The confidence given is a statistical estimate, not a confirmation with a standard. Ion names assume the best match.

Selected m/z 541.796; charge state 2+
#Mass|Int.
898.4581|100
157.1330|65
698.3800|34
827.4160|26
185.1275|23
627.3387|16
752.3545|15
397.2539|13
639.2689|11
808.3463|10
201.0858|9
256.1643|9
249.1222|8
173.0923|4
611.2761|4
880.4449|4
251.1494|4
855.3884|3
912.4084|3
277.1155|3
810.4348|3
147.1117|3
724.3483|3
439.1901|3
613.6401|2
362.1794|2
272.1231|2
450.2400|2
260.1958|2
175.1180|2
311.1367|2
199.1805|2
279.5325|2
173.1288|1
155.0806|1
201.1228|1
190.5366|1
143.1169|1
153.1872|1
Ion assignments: 898.4581 = y8, 157.1330 = a2, 698.3800 = y6, 827.4160 = y7, 185.1275 = b2, 627.3387 = y5, 397.2539 = y3, 201.0858 = int AE, 256.1643 = b3, 173.0923 = int AT, 880.4449 = y8-18, 251.1494 = int HL, 147.1117 = y1, 439.1901 = int ATEH, 272.1231 = int AEA, 260.1958 = y2, 155.0806 = int AT-18
Likeliest peptide: AIAEATEHLK (secure, 99%)
Modifications: none | Molecular formula: C47H79N13O16 | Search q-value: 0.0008 | Measured neutral mass: 1081.577 Da | Termini: one end was not made by the enzyme | Residues the ladder does not order: A1-I2, T6-E7

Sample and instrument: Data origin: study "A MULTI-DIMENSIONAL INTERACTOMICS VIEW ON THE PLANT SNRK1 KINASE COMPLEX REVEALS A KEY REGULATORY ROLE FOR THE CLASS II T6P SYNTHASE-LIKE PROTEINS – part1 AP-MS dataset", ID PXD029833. Organism: Arabidopsis thaliana. Proteins were proteolysed with trypsin.